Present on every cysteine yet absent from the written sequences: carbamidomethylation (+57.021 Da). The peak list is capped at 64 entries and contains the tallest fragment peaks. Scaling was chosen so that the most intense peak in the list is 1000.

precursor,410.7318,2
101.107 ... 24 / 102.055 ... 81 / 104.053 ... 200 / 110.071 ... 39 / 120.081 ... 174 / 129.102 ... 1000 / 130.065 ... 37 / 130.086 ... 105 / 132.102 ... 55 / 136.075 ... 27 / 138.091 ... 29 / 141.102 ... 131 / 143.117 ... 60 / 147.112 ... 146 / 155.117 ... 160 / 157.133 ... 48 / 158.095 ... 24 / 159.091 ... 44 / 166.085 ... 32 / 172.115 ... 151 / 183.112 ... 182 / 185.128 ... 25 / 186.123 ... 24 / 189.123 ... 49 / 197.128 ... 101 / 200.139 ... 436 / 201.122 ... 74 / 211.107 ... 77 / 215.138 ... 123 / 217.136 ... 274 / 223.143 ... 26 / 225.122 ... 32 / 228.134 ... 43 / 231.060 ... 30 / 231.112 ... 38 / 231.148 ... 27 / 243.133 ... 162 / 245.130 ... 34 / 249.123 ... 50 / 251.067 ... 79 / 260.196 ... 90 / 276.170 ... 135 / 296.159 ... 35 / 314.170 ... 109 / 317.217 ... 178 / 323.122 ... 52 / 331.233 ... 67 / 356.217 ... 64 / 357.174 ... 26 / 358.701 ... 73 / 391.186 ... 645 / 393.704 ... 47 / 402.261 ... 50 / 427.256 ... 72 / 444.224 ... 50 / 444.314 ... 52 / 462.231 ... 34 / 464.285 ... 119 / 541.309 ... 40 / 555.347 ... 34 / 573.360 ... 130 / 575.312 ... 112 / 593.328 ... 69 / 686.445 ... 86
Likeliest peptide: NLEFKGL
How sure: 0.65
Lower-ranked matches: none of these, 0.35
Neutral mass: 819.449 Da
Peak annotations: 101.11 is imm. K, 102.06 is imm. E, 120.08 is imm. F, 132.10 is y1, 189.12 is y2, 200.14 is a2, 211.11 is b2-NH3, 228.13 is b2, 317.22 is y3, 357.17 is b3, 464.29 is y4, 575.31 is y5-H2O, 593.33 is y5

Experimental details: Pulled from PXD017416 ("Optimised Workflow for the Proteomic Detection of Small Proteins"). Sample origin: Bacillus subtilis subsp. subtilis str. 168. The sample: strain: 168 trp+; material: cells (intracellular proteins); extract: Lys-C digest; method: Q Exactive, HCD. Fragmentation used: HCD.